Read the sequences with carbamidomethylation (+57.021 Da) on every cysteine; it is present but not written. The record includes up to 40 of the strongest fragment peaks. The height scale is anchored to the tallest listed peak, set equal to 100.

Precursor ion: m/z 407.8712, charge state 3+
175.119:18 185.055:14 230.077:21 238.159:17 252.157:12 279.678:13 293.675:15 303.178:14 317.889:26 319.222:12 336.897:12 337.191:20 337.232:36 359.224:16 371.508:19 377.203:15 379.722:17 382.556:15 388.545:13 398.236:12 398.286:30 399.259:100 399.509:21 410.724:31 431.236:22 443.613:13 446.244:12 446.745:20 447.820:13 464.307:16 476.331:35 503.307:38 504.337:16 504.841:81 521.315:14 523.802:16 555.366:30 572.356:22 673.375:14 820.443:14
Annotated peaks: 175.119 -> y1 +R, 303.178 -> y2 +Q, 431.236 -> y3 +Q, 673.375 -> y4 +K[GG], 337.191 -> y4 2+, 820.443 -> y5 +F, 410.724 -> y5 2+, 446.244 -> y6 2+ +A, 230.077 -> b2 +DN
Call: DNTAFK[GG]QQR, probability 99%
Chemical formula: C50H80N18O18; Calculated monoisotopic mass: 1220.5898 Da; Explained intensity: 18%; Backbone bonds with an ion: 7 of 8; Protein: Cell cycle control protein 50A (TMEM30A, Q9NV96); Species: Homo sapiens; Order not shown by the fragments: D1-N2

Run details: Organism(s): Homo sapiens. Conditions of this sample: treatment: vehicle (DMSO). Peptides were produced with trypsin as the protease. Data were collected with HCD fragmentation on Orbitrap Fusion Lumos.